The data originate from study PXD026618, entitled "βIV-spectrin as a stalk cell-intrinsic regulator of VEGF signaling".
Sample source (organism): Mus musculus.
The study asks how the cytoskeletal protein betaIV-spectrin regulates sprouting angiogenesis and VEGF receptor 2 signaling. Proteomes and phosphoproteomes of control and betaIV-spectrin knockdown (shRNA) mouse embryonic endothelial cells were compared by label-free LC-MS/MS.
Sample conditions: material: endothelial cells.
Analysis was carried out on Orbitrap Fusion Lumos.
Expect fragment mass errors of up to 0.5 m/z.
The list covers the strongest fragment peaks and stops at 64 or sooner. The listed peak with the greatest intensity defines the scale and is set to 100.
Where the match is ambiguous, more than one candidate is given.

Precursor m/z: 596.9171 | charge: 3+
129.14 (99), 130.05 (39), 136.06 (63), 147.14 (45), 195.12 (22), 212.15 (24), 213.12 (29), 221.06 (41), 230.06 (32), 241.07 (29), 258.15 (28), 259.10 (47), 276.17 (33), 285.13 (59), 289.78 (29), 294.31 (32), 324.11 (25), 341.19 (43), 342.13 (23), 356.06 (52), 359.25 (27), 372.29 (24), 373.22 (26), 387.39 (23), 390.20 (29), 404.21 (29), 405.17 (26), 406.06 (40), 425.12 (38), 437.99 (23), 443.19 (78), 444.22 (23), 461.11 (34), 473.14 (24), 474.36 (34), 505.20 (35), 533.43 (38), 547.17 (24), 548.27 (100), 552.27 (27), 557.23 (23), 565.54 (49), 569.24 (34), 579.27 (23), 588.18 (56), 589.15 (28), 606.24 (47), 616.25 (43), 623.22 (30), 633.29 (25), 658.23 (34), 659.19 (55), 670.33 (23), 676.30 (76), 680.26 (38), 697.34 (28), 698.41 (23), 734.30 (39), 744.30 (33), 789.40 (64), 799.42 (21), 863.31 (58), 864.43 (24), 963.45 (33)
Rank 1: M(ox)HASYQETQQM(ox)QM(ox)K
Estimated confidence: 0.99
Alternatives: none in contention
PTMs: oxidation on M1, oxidation on M11 and oxidation on M13; Molecular formula: C71H113N21O27S3; Monoisotopic mass: 1787.7277 Da; Matched intensity: 32%; Protein match: Kinectin (Ktn1, Q61595); Measured neutral mass: 1787.729 Da
Annotated peaks: 129.14 = y1-H2O+, 443.19 = b4+, 136.06 = Y immonium, 285.13 = b2+, 863.31 = b7+, 356.06 = b3+, 606.24 = b5+, 147.14 = y1+, 734.30 = b6+, 425.12 = b4-H2O+, 569.24 = y4+, 276.17 = y2-H2O+, 404.21 = y3-H2O+, 697.34 = y5+, 552.27 = y4-NH3+, 864.43 = b7+ M+1, 444.22 = b4+ M+1